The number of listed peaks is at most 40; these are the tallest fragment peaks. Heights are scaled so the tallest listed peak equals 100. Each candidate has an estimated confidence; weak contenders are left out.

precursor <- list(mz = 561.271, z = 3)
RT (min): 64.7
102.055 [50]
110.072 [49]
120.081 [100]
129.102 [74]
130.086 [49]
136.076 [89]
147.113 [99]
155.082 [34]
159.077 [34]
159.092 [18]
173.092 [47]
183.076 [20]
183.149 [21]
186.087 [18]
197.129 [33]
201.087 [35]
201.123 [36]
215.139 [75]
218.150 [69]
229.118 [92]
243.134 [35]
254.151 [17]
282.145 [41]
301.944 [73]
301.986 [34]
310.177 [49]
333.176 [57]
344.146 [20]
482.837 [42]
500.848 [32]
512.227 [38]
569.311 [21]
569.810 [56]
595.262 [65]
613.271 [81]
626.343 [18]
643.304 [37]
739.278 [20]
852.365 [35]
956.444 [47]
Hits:
  HGPGYTIGQQFDAYK [good, 90%]
Modified residues: none; Elemental formula: C77H108N20O23; Monoisotopic mass: 1680.7896 Da; Neutral mass: 1680.791 Da
Peak identities: {"immonium H": 110.07, "immonium F": 120.08, "y1-H2O": 129.10, "y1-NH3": 130.09, "immonium Y": 136.08, "y1": 147.11, "y2": 310.18, "b5": 512.23, "b6-H2O": 595.26, "b6": 613.27, "y5": 643.30, "y8": 956.44}

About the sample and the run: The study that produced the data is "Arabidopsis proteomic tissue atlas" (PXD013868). The specimen is from Arabidopsis thaliana. The digestion used trypsin. Instrument: Q Exactive HF; fragmentation: HCD.